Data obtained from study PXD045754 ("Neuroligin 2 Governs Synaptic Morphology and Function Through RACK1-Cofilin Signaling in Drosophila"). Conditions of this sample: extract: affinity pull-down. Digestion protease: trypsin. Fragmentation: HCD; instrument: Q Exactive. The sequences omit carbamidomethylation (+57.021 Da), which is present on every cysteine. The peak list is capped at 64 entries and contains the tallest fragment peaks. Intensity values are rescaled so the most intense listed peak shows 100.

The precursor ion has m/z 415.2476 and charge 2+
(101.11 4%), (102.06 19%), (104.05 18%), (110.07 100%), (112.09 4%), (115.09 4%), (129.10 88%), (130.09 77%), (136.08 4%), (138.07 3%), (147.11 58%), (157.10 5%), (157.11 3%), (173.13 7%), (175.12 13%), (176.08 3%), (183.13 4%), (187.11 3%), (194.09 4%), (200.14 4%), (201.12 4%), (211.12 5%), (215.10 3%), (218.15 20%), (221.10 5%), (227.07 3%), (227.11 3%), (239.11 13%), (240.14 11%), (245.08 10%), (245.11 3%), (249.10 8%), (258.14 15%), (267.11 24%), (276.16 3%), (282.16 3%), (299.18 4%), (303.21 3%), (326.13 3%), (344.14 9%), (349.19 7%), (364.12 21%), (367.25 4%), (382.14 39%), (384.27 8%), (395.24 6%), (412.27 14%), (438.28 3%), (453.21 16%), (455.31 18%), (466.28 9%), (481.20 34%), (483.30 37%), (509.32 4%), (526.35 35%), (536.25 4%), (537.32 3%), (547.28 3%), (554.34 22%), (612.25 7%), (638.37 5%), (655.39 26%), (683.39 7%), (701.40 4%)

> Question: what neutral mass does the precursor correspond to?
From (m/z − 1.00728) × 2 we get 828.481 Da.

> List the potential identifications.
* RAALAAEK, probability 99%

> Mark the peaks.
147.11 [y1 +K] | 276.16 [y2 +E] | 299.18 [b3 +RAA] | 412.27 [b4 +L] | 483.30 [b5 +A] | 554.34 [b6 +A] | 683.39 [b7 +E] | 129.10 [y1-18] | 130.09 [y1-17] | 258.14 [y2-18] | 211.12 [b2-17] | 282.16 [b3-17] | 395.24 [b4-17] | 466.28 [b5-17] | 537.32 [b6-17] | 384.27 [a4] | 455.31 [a5] | 526.35 [a6] | 655.39 [a7] | 101.11 [imm(K)] | 102.06 [imm(E)] | 112.09 [imm(R-17)]
Another precursor seems to contribute: HEDVMAK, charge 2, m/z 415.20; its peaks: 218.15 [y2] | 267.11 [b2] | 349.19 [y3] | 382.14 [b3] | 481.20 [b4] | 612.25 [b5]